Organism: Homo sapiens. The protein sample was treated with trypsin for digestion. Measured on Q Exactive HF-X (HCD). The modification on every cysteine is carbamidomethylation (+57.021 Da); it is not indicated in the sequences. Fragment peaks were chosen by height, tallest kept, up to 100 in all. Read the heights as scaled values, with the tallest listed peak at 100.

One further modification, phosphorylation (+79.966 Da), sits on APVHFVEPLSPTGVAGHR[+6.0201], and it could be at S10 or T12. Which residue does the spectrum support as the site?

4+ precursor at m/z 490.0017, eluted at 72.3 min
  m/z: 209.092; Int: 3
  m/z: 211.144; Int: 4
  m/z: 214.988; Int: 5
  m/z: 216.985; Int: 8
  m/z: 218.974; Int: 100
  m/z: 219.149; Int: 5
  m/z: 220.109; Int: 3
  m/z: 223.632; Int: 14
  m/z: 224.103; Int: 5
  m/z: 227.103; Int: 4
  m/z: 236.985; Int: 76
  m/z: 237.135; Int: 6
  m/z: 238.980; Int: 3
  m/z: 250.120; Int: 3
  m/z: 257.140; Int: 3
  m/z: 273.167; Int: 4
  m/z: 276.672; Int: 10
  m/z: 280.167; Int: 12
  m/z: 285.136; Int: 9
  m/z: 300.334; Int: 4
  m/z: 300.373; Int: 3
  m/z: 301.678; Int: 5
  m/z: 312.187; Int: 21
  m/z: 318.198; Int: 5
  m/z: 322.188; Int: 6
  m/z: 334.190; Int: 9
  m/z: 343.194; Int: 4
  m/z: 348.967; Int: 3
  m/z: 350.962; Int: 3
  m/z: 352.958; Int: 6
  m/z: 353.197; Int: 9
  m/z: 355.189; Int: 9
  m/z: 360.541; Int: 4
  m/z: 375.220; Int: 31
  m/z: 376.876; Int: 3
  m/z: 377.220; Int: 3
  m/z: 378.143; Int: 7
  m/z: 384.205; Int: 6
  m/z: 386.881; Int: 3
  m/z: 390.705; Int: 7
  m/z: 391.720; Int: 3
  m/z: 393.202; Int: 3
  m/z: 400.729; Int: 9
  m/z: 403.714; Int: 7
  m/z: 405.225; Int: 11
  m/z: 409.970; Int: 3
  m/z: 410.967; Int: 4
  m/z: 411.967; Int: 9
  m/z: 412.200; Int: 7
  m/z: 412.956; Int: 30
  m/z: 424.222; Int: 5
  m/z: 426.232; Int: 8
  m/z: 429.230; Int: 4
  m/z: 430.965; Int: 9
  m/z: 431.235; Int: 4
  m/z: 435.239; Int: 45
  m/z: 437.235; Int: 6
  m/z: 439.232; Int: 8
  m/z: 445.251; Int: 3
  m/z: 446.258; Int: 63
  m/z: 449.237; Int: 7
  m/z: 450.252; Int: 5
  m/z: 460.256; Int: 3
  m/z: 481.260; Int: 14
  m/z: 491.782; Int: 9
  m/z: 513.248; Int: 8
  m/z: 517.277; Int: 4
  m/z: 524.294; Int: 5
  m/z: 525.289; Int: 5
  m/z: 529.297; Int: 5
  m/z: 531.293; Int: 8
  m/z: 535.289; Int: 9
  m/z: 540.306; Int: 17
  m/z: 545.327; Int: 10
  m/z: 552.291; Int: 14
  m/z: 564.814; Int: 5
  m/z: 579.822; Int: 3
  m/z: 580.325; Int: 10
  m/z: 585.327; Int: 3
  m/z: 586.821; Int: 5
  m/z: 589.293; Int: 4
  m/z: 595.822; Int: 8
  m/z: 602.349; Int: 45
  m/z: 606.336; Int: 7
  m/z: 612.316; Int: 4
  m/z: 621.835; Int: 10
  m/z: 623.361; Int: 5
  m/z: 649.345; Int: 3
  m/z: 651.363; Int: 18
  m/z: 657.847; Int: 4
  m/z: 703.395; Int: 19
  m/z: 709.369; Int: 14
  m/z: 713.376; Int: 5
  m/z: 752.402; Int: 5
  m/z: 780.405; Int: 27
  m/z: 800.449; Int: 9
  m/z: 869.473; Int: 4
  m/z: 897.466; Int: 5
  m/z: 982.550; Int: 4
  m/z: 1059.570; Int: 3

For y8++ at 400.729, y7 at 703.395 and y8 at 800.449, S10 gives a match and placement on T12 gives none. The site of modification is S10; the peptide is APVHFVEPLS[+79.9663]PTGVAGHR[+6.0201].

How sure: almost certain
Labelled peaks: y4++ = 223.63, y5++ = 273.17, y6++ = 301.68, y2 = 318.20, int(PVH) = 334.19, y7-H2O++ = 343.19, y3 = 375.22, int(PLS[+79.9663]) = 378.14, int(VHF) = 384.21, b7++ = 390.71, y8-H2O++ = 391.72, y11+++ = 393.20, y8++ = 400.73, b4 = 405.23, y4-NH3 = 429.23, y9-H3PO4++ = 435.24, b8++ = 439.23, y4 = 446.26, int(PVHF) = 481.26, y10-H3PO4++ = 491.78, int(HFVE) = 513.25, y11-H3PO4++ = 540.31, y5 = 545.33, b5 = 552.29, int(PVHFV) = 580.33, y6-NH3 = 585.33, y11++ = 589.29, y6 = 602.35, b6 = 651.36, b13-H3PO4++ = 657.85, y7 = 703.40, int(PVHFVE) = 709.37, b7 = 780.41, y8 = 800.45, y9-H3PO4 = 869.47, y10-H3PO4 = 982.55, b10-H3PO4 = 1059.57